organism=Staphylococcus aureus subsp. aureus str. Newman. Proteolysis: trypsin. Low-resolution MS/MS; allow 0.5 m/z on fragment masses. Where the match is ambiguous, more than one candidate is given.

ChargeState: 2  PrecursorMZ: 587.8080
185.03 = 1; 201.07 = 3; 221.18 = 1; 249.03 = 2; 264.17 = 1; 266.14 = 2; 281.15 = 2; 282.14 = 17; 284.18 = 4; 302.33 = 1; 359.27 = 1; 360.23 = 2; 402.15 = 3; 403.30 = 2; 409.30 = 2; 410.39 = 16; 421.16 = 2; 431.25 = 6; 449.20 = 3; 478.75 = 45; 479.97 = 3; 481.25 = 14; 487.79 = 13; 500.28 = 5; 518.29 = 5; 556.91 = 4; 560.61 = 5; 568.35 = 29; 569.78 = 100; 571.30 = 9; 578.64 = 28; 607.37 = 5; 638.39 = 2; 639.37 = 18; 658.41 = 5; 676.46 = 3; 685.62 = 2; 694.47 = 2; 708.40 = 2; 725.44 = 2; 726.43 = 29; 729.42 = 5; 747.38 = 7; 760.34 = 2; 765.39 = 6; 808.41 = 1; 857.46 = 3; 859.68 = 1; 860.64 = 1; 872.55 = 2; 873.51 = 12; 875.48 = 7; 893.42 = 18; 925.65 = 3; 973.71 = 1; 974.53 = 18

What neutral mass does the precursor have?
First m/z − 1.00728, then × 2: 1173.601 Da.

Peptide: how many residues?
Peptide length = 11 residues.

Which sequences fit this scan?
  VTTFSASAQPR(+10.01) (prob. 99%)

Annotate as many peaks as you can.
y2 at 282.14; y3 at 410.39; y4 at 481.25; y5 at 568.35; y6 at 639.37; y7 at 726.43; y8 at 873.51; y9 at 974.53; y9^2 at 487.79; b2 at 201.07; b4 at 449.20; b6 at 607.37; b7 at 694.47; b8 at 765.39; b9 at 893.42; y7-H2O at 708.40; y9-H2O^2 at 478.75; b3-H2O at 284.18; b4-H2O at 431.25; b5-H2O at 518.29; b7-H2O at 676.46; b8-H2O at 747.38; b9-H2O at 875.48; parent-H2O^2 at 578.64

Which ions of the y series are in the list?
y2, y3, y4, y5, y6, y7, y8 and y9.